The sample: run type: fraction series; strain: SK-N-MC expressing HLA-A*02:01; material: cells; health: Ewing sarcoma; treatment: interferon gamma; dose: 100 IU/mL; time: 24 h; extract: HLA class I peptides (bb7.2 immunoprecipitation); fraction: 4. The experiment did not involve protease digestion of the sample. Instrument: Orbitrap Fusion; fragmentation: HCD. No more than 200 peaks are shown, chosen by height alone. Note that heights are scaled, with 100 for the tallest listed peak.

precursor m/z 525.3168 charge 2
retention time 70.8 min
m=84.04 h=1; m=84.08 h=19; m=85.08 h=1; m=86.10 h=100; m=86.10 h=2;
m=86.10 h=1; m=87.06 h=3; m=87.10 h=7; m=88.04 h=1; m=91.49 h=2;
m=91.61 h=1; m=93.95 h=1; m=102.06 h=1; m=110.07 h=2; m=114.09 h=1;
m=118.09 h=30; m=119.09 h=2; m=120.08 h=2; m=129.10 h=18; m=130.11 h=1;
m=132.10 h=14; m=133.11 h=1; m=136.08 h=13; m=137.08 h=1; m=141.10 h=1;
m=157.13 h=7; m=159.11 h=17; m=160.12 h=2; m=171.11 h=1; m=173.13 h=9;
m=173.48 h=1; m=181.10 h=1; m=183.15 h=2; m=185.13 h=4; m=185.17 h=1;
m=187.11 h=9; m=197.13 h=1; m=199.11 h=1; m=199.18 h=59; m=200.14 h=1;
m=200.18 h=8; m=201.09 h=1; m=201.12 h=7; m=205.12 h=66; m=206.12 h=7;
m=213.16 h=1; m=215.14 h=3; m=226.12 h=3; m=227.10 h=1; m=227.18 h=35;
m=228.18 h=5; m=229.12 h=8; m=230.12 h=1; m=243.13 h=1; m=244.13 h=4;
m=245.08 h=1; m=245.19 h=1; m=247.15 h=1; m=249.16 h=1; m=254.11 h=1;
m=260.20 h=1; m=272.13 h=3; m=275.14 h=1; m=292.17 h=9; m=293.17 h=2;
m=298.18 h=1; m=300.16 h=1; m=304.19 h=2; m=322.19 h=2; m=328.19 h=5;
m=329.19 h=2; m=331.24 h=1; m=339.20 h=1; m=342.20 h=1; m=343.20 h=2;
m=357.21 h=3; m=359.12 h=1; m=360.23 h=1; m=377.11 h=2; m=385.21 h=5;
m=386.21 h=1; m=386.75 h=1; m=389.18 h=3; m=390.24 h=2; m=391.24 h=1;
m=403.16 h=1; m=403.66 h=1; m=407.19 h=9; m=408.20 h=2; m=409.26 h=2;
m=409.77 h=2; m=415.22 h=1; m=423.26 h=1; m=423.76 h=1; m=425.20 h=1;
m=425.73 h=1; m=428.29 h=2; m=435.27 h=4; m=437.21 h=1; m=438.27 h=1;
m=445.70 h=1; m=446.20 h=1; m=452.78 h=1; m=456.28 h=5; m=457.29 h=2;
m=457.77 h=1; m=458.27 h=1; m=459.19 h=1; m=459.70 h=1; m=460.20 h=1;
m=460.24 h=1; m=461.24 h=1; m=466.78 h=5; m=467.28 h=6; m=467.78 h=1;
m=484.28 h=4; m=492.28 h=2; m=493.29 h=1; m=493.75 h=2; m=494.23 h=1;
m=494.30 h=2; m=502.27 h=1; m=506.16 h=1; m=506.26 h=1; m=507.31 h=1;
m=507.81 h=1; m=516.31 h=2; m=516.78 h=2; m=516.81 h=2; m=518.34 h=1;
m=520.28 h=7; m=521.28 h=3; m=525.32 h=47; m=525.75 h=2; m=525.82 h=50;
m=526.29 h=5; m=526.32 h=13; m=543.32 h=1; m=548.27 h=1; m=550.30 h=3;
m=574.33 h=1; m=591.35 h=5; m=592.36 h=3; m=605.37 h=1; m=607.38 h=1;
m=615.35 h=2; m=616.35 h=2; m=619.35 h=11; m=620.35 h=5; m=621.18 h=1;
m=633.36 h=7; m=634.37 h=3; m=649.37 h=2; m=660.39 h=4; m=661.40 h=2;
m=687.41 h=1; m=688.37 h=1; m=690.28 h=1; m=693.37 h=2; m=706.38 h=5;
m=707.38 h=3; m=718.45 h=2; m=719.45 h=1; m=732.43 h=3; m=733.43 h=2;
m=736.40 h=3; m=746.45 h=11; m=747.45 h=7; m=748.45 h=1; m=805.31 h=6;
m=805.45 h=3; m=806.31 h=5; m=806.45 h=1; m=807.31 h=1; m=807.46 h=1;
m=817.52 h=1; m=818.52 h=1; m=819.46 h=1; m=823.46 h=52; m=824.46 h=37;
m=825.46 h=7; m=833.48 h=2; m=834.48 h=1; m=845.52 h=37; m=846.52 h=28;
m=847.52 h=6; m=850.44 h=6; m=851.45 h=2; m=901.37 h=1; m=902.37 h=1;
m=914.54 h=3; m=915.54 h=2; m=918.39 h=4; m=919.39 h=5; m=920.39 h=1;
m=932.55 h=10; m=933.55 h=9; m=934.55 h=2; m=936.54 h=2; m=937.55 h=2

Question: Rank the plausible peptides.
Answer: LIYKDLVSV [99%]

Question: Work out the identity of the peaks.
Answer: 84.08 K-17 immonium; 85.08 K-17 immonium M+1; 86.10 L/I immonium; 88.04 D immonium; 118.09 y1; 119.09 y1 M+1; 136.08 Y immonium; 137.08 Y immonium M+1; 185.17 internal-LV-28; 187.11 y2-18; 199.18 a2; 200.18 a2 M+1; 201.12 internal-DL-28; 205.12 y2; 206.12 y2 M+1; 213.16 internal-LV; 227.18 b2; 228.18 b2 M+1; 229.12 internal-DL; 230.12 internal-DL M+1; 244.13 internal-KD; 292.17 internal-YK; 293.17 internal-YK M+1; 304.19 y3; 322.19 y6-17^2; 328.19 internal-DLV; 329.19 internal-DLV M+1; 357.21 internal-KDL; 390.24 b3; 391.24 b3 M+1; 407.19 internal-YKD; 408.20 internal-YKD M+1; 415.22 internal-DLVS; 423.26 b7^2; 423.76 b7^2 M+1; 456.28 internal-KDLV; 457.29 internal-KDLV M+1; 457.77 b8-18^2; 458.27 b8-18^2 M+1; 466.78 b8^2; 467.28 b8^2 M+1; 467.78 b8^2 M+2; 516.31 p-18^2; 516.81 p-18^2 M+1; 518.34 b4; 520.28 internal-IYKD; 521.28 internal-IYKD M+1; 525.32 p^2; 525.82 p^2 M+1; 526.32 p^2 M+2; 605.37 a5; 615.35 b5-18; 633.36 b5; 634.37 b5 M+1; 660.39 y6; 661.40 y6 M+1; 718.45 a6; 719.45 a6 M+1; 746.45 b6; 747.45 b6 M+1; 748.45 b6 M+2; 805.45 y7-18; 806.45 y7-18 M+1; 817.52 a7; 818.52 a7 M+1; 823.46 y7; 824.46 y7 M+1; 825.46 y7 M+2; 845.52 b7; 846.52 b7 M+1; 847.52 b7 M+2; 914.54 b8-18; 915.54 b8-18 M+1; 932.55 b8; 933.55 b8 M+1; 934.55 b8 M+2; 936.54 y8; 937.55 y8 M+1
Probably co-isolated: ALDENM(ox)DLL (2+), giving 132.10 y1; 185.13 b2; 245.19 y2; 300.16 b3; 690.28 b6; 805.31 b7; 918.39 b8